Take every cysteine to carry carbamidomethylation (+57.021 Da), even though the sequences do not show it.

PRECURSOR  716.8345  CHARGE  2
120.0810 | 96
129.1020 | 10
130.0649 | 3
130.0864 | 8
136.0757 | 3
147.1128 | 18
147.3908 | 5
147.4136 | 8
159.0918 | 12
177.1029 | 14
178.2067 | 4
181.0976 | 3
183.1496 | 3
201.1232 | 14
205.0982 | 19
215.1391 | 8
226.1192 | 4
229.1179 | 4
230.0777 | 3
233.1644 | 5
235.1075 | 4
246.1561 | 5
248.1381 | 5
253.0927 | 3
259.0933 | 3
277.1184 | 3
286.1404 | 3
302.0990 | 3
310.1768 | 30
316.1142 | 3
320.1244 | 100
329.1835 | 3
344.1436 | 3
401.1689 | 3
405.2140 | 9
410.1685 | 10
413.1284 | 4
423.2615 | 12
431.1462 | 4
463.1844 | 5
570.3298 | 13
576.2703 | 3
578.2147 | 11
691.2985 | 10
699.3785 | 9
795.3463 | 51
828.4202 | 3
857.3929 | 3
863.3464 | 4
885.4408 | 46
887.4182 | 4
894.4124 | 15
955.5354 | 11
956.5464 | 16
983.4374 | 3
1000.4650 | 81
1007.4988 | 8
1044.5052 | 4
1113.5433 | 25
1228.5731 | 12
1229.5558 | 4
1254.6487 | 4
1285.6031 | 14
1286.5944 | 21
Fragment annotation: 147.11 is y1, 310.18 is y2, 423.26 is y3, 570.33 is y4, 699.38 is y5, 828.42 is y6, 885.44 is y7, 1000.47 is y8, 1113.54 is y9, 1228.57 is y10, 1285.60 is y11, 205.10 is b2, 320.12 is b3, 863.35 is b8, 129.10 is y1-H2O, 130.09 is y1-NH3, 983.44 is y8-NH3, 177.10 is a2, 201.12 is int. DL-CO, 229.12 is int. DL, 259.09 is int. EE, 277.12 is int. EF, 286.14 is int. GDL, 302.10 is int. DGE, 316.11 is int. GEE, 344.14 is int. DLD, 401.17 is int. GDLD, 463.18 is int. GEEF, 120.08 is Imm-F, 136.08 is Imm-Y
Potential peptides:
1) FGDLDGEEFIYK 0.99
Chemical formula: C67H93N13O22 | Precursor error: -1.0 ppm | Explained intensity: 68% | Cleavages seen: 11 of 11 | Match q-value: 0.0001 | Neutral mass: 1431.654 Da

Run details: Species in the dataset: Spodoptera frugiperda and Trichoplusia ni. Recorded for this sample: strain: High Five; material: cells; extract: tryptic peptides, high pH reversed-phase prefractionated; method: MaxQuant Andromeda peak list, HCD FTMS. Cleavage enzyme: trypsin. The peak lists were processed by MaxQuant, which moves fragments of known charge to their 1+ m/z.